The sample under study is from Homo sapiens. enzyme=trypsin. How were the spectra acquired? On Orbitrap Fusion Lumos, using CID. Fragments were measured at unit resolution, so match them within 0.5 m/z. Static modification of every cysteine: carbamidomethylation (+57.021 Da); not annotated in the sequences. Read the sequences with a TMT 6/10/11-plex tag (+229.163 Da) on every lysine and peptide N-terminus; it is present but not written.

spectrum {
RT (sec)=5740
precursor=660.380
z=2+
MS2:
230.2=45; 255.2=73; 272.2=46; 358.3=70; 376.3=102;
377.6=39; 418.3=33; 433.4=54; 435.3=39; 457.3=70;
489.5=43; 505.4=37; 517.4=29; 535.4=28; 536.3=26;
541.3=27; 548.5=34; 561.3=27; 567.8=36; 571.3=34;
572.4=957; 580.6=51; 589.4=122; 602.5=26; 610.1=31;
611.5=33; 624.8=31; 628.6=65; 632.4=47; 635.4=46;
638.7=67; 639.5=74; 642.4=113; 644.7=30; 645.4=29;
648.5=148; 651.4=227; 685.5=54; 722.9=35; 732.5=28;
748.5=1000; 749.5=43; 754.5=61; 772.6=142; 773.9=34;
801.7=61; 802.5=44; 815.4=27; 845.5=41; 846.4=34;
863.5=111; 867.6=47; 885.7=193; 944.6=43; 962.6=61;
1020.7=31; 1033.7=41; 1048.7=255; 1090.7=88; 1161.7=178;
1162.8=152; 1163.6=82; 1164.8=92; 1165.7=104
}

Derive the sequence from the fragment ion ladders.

Precursor (2+) at m/z 660.380: neutral mass 1318.745 Da.

y series, C-terminal end first, starting from the mass of water plus a proton (19.018):
y2 272.2: +253.2 = a gap that fits P + R (order open)
y3 435.3: +163.1 = Y
y4 548.5: +113.2 = L/I
y5 635.4: +86.9 = S
y6 748.5: +113.1 = L/I
y7 863.5: +115.0 = D
y8 962.6: +99.1 = V
y9 1033.7: +71.1 = A
Last y -> MH+ (whole peptide): 286.1 = G with the terminal +229.16

From the N-terminus, the b series, with one proton (1.007) as its origin:
b ion 358.3: +357.3 = a gap that fits Q, or A + G, after taking off the terminal +229.16 (order open)
b ion 457.3: +99.0 = V
b ion 572.4: +115.1 = D
b ion 685.5: +113.1 = L/I
b ion 772.6: +87.1 = S
b ion 885.7: +113.1 = L/I
b ion 1048.7: +163.0 = Y
Gap between the last b ion and the whole peptide (MH+, less water): 253.0 = a gap that fits P + R (order open)

From these steps alone: GAVDLSLY[gap 253.2]. Each L may be isoleucine.

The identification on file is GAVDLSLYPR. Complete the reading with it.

253.2 Da is PR, whose residues add up to 253.154.
Calculated mass 1318.745 Da; observed 1318.745 Da.

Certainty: secure, 99%
Labelled peaks:
748.5	y6
572.4	b4
1048.7	b8
651.4	prec-18^2
885.7	b7
772.6	b6
863.5	y7
255.2	y2-17
457.3	b3
358.3	b2
962.6	y8
754.5	b6-18
685.5	b5
867.6	b7-18
635.4	y5
272.2	y2
749.5	y6+i
944.6	y8-18
1033.7	y9
845.5	y7-18
435.3	y3
548.5	y4
418.3	y3-17
1020.7	a8
517.4	y9^2